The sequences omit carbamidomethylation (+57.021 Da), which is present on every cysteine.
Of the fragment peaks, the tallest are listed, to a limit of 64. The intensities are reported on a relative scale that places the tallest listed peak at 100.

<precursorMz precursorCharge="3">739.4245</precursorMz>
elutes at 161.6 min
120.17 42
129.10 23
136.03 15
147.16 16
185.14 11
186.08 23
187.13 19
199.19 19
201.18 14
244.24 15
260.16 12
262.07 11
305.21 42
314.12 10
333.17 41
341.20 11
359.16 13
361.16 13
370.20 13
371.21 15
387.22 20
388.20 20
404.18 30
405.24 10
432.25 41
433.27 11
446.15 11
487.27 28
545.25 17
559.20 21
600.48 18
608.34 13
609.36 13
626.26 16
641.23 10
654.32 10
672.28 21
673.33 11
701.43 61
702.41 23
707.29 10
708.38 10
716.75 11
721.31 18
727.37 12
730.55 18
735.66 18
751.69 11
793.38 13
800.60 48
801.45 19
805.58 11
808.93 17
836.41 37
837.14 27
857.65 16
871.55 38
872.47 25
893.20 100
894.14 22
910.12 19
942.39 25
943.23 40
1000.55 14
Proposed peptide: AGGFVISDDKILEAVTLVQLK
P(correct): 0.99
Monoisotopic mass: 2215.2464 Da | Matched intensity: 56% | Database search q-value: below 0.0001 | Precursor neutral mass: 2215.252 Da | Residues the ladder does not order: A1-G2, S7-D8, D9-L12
Fragment assignments:
- y(1), 147.16
- y(2), 260.16
- y(3), 388.20
- y(4), 487.27
- y(4)²⁺, 244.24
- y(5), 600.48
- y(6), 701.43
- y(7), 800.60
- y(8), 871.55
- y(9), 1000.55
- y(13)²⁺, 735.66
- y(15)²⁺, 836.41
- y(16)²⁺, 893.20
- b(2), 129.10
- b(3), 186.08
- b(4), 333.17
- b(5), 432.25
- b(6), 545.25
- b(16)²⁺, 808.93
- y(3)-H2O, 370.20
- y(3)-NH3, 371.21
- a(5), 404.18
- immonium F, 120.17
- b(5) 13C, 433.27
- y(6) 13C, 702.41
- y(7) 13C, 801.45
- y(8) 13C, 872.47

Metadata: enzyme=trypsin. MS/MS fragmentation: HCD. The fragment scans are low resolution (about ±0.5 m/z).